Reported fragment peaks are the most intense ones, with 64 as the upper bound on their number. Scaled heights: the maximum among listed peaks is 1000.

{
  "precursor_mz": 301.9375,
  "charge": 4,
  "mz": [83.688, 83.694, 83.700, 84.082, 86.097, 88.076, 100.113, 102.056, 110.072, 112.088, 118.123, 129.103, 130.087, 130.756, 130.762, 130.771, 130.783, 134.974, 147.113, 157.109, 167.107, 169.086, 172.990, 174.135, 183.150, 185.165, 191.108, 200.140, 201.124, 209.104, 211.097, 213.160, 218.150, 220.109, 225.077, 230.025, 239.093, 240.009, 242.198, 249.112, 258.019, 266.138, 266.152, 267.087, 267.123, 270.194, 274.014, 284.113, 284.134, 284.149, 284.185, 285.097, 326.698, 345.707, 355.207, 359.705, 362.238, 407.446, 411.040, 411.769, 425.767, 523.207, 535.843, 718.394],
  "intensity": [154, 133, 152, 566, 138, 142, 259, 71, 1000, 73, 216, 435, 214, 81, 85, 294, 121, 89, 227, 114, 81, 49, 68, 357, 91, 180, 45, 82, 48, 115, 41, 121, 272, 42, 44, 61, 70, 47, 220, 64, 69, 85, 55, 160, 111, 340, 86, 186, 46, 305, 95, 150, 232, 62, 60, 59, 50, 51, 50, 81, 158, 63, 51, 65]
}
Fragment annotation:
147.11	y1
218.15	y2
355.21	y3
270.19	b2
326.70	b5^2
425.77	b7^2
129.10	y1-18
130.09	y1-17
200.14	y2-18
201.12	y2-17
242.20	a2
84.08	imm K-17
86.10	imm L/I
102.06	imm E
110.07	imm H
112.09	imm R-17
Likeliest peptide: RIPERVVHAK
P(correct): 99%
Modifications: none
Molecular formula: C53H93N19O13
Backbone bonds with an ion: 5 of 9
Observed mass: 1203.721 Da
Order not shown by the fragments: R1-I2, P3-R5

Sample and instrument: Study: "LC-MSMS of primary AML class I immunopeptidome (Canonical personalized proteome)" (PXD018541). The material is from Homo sapiens. Recorded for this sample: material: leukemic blasts; clinical group: acute myeloid leukemia; extract: MHC class I peptides. Enzyme: none (no digestion step). Data acquired on Q Exactive HF.